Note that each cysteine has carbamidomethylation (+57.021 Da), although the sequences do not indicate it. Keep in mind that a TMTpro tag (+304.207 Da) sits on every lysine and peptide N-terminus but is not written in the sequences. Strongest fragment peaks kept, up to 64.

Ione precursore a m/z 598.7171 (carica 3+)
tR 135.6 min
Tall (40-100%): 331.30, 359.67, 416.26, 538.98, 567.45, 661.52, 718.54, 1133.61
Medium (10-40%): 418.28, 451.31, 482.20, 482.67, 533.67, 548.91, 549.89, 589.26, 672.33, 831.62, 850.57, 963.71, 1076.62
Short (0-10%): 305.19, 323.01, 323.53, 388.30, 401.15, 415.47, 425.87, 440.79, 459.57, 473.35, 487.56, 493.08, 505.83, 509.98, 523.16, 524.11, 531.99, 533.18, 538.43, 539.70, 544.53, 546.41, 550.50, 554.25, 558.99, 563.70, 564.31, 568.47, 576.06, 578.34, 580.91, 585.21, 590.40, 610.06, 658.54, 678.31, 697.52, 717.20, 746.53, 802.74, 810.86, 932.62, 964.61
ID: LFDGLILGPLK
Assignment confidence: 99%
Modified residues: only the fixed ones
Formula: C74[13C]14H146N14[15N]4O20
Explained intensity: 67%
Bonds covered: 7 of 10
Protein: Interferon regulatory factor 3 (Irf3, P70671)
Protein positions: 142-152
Measured neutral mass: 1793.129 Da
What each peak is:
331.30 → y3++
416.26 → y5++
418.28 → b1
425.87 → b5++
451.31 → y1
482.67 → b6++
538.98 → b7++
546.41 → y2-H2O
564.31 → y2
567.45 → b8++
661.52 → y3
672.33 → b10++
718.54 → y4
831.62 → y5
850.57 → b5
963.71 → b6
964.61 → b6 isotope
1076.62 → b7
1133.61 → b8

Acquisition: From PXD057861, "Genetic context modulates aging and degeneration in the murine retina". Biological source: Mus musculus. Digestion of the proteins employed trypsin. Instrument: Orbitrap Eclipse; fragmentation: CID. Fragment masses are of low resolution, good to about 0.5 m/z.